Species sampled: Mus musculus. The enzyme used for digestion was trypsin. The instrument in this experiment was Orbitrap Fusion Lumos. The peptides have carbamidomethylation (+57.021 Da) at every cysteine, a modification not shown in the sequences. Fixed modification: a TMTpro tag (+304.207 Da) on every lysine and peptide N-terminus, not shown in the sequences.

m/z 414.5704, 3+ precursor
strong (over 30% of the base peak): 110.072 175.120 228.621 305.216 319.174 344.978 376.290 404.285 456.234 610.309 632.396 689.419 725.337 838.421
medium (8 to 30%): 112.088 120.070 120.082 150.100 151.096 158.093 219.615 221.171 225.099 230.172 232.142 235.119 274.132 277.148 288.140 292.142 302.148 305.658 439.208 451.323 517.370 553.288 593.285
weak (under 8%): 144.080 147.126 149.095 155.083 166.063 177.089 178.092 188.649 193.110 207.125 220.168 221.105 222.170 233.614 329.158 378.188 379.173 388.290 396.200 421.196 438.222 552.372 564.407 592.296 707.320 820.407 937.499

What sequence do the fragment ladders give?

Given a precursor m/z of 414.5704 and a charge of 3+, the neutral mass equals 1240.689 Da.

Take water plus a proton (19.018) as the start and read the y series from the C-terminus:
y1 175.120: +156.102 = R
y2 232.142: +57.022 = G
y3 319.174: +87.032 = S
y4 456.234: +137.060 = H
y5 553.288: +97.054 = P
y6 610.309: +57.021 = G
y7 725.337: +115.028 = D
y8 838.421: +113.084 = L/I
MH+ - last y ion: 403.28 = V with the terminal +304.21

b fragments, read from the N-terminus, starting with one proton (1.007):
b1 404.285: +403.278 = V with the terminal +304.21
b2 517.370: +113.085 = L/I
b3 632.396: +115.026 = D
b4 689.419: +57.023 = G

The spectrum matches VIDGPHSGR, whose calculated mass is 1240.685 Da. These steps cannot tell L from I.

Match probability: 0.99
Labelled peaks: y1 (175.120) | y2 (232.142) | y3 (319.174) | y4 (456.234) | y4++ (228.621) | y5 (553.288) | y5++ (277.148) | y6 (610.309) | y6++ (305.658) | y7 (725.337) | y8 (838.421) | b1 (404.285) | b2 (517.370) | b3 (632.396) | b4 (689.419) | y1-NH3 (158.093) | y3-NH3 (302.148) | y4-H2O (438.222) | y4-NH3 (439.208) | y4-H2O++ (219.615) | y6-H2O (592.296) | y6-NH3 (593.285) | y7-H2O (707.320) | y8-H2O (820.407) | a1 (376.290) | int(GP) (155.083) | int(PH-CO) (207.125) | int(HS) (225.099) | int(PH) (235.119) | int(GPH) (292.142) | int(GPHS) (379.173) | immonium H (110.072) | immonium R-NH3 (112.088) | cleaved tag (305.216)